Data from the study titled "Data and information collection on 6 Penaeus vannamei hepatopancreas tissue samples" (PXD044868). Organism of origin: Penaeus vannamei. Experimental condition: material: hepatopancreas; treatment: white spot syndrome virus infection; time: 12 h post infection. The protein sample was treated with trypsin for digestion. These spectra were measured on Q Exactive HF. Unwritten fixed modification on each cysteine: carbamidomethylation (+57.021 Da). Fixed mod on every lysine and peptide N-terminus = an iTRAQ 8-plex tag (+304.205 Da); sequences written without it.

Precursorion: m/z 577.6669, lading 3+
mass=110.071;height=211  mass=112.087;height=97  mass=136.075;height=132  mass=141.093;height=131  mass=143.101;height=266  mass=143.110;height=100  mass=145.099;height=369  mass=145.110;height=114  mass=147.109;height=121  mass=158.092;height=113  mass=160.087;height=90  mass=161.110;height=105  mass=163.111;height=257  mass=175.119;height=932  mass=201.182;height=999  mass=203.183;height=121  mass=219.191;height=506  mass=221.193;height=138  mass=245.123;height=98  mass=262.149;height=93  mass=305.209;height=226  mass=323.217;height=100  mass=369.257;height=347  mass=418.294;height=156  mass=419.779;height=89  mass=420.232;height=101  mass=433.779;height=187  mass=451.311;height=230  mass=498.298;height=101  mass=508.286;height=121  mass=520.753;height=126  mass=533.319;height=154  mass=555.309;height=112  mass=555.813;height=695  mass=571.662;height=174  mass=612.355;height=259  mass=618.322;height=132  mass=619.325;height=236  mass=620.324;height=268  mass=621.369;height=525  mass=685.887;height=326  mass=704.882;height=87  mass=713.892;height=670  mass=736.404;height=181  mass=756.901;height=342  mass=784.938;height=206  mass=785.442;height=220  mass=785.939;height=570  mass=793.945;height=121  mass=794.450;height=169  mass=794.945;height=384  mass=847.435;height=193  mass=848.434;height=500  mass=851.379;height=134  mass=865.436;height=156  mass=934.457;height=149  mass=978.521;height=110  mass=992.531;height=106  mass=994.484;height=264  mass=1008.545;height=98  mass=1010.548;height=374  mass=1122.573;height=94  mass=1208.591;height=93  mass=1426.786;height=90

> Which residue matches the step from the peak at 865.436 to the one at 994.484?
Measured gap 129.048 versus residue mass 129.043: a match to glutamate (E).

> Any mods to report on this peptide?
No.

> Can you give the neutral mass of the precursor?
1729.979 Da. Working: subtract the proton mass 1.00728 from the m/z, then multiply by 3.

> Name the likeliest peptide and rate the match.
KEEDLFVSR
Certainty: 99%
Alternative assignments: none close

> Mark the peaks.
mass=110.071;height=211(?)  mass=112.087;height=97(immonium R-NH3)  mass=136.075;height=132(?)  mass=141.093;height=131(?)  mass=143.101;height=266(?)  mass=143.110;height=100(?)  mass=145.099;height=369(?)  mass=145.110;height=114(?)  mass=147.109;height=121(?)  mass=158.092;height=113(y_1-NH3)  mass=160.087;height=90(?)  mass=161.110;height=105(?)  mass=163.111;height=257(?)  mass=175.119;height=932(y_1)  mass=201.182;height=999(?)  mass=203.183;height=121(?)  mass=219.191;height=506(?)  mass=221.193;height=138(?)  mass=245.123;height=98(y_2-NH3)  mass=262.149;height=93(y_2)  mass=305.209;height=226(intact tag)  mass=323.217;height=100(?)  mass=369.257;height=347(b_1 2+)  mass=418.294;height=156(?)  mass=419.779;height=89(?)  mass=420.232;height=101(?)  mass=433.779;height=187(b_2 2+)  mass=451.311;height=230(?)  mass=498.298;height=101(b_3 2+)  mass=508.286;height=121(y_4)  mass=520.753;height=126(?)  mass=533.319;height=154(?)  mass=555.309;height=112(?)  mass=555.813;height=695(b_4 2+)  mass=571.662;height=174(p-H2O 3+)  mass=612.355;height=259(b_5 2+)  mass=618.322;height=132(?)  mass=619.325;height=236(?)  mass=620.324;height=268(?)  mass=621.369;height=525(y_5)  mass=685.887;height=326(b_6 2+)  mass=704.882;height=87(?)  mass=713.892;height=670(?)  mass=736.404;height=181(y_6)  mass=756.901;height=342(?)  mass=784.938;height=206(?)  mass=785.442;height=220(?)  mass=785.939;height=570(?)  mass=793.945;height=121(?)  mass=794.450;height=169(?)  mass=794.945;height=384(?)  mass=847.435;height=193(y_7-H2O)  mass=848.434;height=500(?)  mass=851.379;height=134(?)  mass=865.436;height=156(y_7)  mass=934.457;height=149(?)  mass=978.521;height=110(?)  mass=992.531;height=106(?)  mass=994.484;height=264(y_8)  mass=1008.545;height=98(?)  mass=1010.548;height=374(?)  mass=1122.573;height=94(?)  mass=1208.591;height=93(?)  mass=1426.786;height=90(?)

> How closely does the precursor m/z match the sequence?
Calculated m/z: 577.6681; error: -2.0 ppm.

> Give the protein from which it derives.
JHE-like carboxylesterase 2 (C7M84_007741, A0A423UAK1), residues 575 to 583; the same sequence is also encoded elsewhere (other genes: 6).

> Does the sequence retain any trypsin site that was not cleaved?
The missed-cleavage count is 1, with no cut after K1.

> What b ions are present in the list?
b1, b2, b3, b4, b5 and b6.